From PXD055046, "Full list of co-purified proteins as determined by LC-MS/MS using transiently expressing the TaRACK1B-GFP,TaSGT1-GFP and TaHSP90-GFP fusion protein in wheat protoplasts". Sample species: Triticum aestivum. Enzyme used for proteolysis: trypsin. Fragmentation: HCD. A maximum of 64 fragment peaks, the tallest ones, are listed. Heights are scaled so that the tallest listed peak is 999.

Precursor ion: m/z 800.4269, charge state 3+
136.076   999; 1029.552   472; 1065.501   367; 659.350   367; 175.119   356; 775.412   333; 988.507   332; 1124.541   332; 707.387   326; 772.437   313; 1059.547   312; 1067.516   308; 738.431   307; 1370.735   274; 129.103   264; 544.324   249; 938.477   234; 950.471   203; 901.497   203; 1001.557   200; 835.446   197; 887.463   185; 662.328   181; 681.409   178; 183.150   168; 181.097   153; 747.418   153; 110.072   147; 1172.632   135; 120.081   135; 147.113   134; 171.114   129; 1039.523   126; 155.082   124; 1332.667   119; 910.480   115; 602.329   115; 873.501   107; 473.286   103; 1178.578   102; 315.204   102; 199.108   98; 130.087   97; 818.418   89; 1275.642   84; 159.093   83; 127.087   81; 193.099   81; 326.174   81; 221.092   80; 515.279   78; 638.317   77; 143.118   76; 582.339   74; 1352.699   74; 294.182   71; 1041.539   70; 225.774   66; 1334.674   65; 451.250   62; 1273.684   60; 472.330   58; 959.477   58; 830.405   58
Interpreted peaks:
- 175.119: y1 +R
- 602.329: y5
- 659.350: y6 +G
- 772.437: y7 +L
- 887.463: y8 +D
- 988.507: y9 +T
- 1059.547: y10 +A
- 1172.632: y11 +L
- 1273.684: y12 +T
- 1370.735: y13 +P
- 582.339: b6
- 681.409: b7 +V
- 738.431: b8 +G
- 901.497: b9 +Y
- 451.250: b9²⁺
- 1029.552: b10 +Q
- 515.279: b10²⁺
- 1041.539: y10-H2O
- 873.501: a9
- 1001.557: a10
- 143.118: AV-CO internal
- 171.114: AV internal
- 181.097: PT-H2O internal
- 193.099: GY-CO internal
- 199.108: PT internal
- 221.092: GY internal
- 136.076: imm Y
Top hit: GRIPSAVGYQPTLATDLGGLQER
Confidence in the match: high
Runners-up: n/a
Mods: none; Calculated mass: 2398.2605 Da; Error: -0.7 ppm; Explained intensity: 51%; Cleavages seen: 14 of 22; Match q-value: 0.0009; Precursor neutral mass: 2398.259 Da; Cleavage: one end was not made by the enzyme